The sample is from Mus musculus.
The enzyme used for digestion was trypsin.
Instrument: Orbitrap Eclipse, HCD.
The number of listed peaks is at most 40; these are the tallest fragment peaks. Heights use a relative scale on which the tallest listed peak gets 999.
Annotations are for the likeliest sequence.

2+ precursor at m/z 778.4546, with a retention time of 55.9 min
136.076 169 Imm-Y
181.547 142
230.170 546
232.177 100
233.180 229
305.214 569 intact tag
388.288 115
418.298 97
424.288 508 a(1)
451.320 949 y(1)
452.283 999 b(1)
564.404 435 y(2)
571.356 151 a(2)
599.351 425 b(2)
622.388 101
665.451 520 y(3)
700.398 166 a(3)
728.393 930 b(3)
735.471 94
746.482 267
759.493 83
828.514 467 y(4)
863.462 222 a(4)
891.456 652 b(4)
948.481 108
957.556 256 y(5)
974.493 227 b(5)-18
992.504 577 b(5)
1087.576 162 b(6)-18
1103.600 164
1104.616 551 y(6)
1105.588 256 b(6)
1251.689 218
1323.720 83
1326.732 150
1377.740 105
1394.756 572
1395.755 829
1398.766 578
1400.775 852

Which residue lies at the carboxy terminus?
K, that is, lysine.

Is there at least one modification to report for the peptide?
Yes, the peptide is modified: a TMTpro tag on the N-terminus and a TMTpro tag on K7.

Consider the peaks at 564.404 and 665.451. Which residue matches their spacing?
The residue mass of threonine (T) is 101.048, which matches the gap of 101.047.

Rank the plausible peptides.
[TMTpro]-FFEYTLK[TMTpro]
Reliability: 99%